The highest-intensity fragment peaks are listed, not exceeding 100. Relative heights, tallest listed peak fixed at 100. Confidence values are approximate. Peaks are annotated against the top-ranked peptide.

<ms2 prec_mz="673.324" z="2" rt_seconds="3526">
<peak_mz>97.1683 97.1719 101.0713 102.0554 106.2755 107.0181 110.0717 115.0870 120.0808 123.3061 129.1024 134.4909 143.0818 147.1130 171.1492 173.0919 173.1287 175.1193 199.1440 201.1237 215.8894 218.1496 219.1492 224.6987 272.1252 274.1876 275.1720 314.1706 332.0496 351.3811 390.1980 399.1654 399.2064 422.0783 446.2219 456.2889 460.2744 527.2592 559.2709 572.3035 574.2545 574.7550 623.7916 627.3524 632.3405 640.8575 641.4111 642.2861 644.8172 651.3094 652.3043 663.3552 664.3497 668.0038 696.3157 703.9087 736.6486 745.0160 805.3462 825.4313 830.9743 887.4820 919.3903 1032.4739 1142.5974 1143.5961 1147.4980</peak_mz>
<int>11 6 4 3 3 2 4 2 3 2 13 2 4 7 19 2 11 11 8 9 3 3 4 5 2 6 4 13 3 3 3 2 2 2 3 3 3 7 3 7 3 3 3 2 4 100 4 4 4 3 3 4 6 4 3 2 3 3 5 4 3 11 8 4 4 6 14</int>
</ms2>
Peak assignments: y1 +K (147.1130) | y2 +Q (275.1720) | y3 +D (390.1980) | y4 +H (527.2592) | y5 +D (642.2861) | y6 +Y (805.3462) | y7 +N (919.3903) | y8 +I (1032.4739) | y9 +D (1147.4980) | y9^2 (574.2545) | y10^2 +V (623.7916) | b2 +VV (199.1440) | b3 +D (314.1706) | y1-H2O (129.1024) | a2 (171.1492) | immonium Q (101.0713) | immonium H (110.0717) | y9^2 13C (574.7550)
Sequence: VVDINYDHDQK - confident, 99%
PTMs: none
Elemental formula: C58H88N16O21
Matched intensity: 30%
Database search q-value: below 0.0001
Protein: LP05054p (Dmel\CG3702, Q9VQX6)
Residues: 437-447
Species: Drosophila melanogaster
Measured neutral mass: 1344.633 Da

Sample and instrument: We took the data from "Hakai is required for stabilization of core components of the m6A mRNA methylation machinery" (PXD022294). This sample is of Drosophila melanogaster origin. The study asks how the E3 ubiquitin ligase Hakai contributes to the m6A mRNA methyltransferase complex in Drosophila S2R+ cells. Proteome analyses compared Hakai-depleted cells with lacZ dsRNA control cells using SILAC forward and reverse label swaps, and label-free proteomes were acquired for control knockdowns. Experimental condition: strain: S2R+; material: cells; genotype: control knockdown (lacZ dsRNA). The digest was prepared with trypsin. Spectra were recorded on Q Exactive Plus using HCD fragmentation.